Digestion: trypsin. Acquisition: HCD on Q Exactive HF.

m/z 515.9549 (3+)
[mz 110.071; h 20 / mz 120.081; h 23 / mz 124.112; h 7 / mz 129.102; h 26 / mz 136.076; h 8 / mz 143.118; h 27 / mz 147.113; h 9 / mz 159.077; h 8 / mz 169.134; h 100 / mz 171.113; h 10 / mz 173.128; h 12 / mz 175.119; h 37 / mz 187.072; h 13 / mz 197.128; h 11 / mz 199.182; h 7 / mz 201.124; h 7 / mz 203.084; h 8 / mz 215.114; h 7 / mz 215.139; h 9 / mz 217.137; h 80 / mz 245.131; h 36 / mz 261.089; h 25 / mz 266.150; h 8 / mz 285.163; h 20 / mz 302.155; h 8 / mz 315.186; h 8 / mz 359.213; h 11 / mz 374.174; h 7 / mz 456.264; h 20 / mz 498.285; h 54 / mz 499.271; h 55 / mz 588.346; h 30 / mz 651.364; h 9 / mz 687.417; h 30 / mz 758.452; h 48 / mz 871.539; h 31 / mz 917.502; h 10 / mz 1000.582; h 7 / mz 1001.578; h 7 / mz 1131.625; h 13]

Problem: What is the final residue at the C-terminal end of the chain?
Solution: Lysine (K).

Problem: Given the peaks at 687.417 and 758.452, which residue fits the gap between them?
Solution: The gap comes to 71.035. The residue that fits is alanine (A), residue mass 71.037.

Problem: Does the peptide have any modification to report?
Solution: None.

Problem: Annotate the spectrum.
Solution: y1 +K at 147.113, y5 at 588.346, y6 +V at 687.417, y7 +A at 758.452, y8 +L at 871.539, y9 +E at 1000.582, y10 +M at 1131.625, y12^2 +AV at 651.364, b2 +LM at 245.131, y1-18 at 129.102, a2 at 217.137, int. MAV at 302.155, int. MEL at 374.174, y9 iso1 at 1001.578

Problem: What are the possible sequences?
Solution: LMAVMELAVSRPTK (0.99)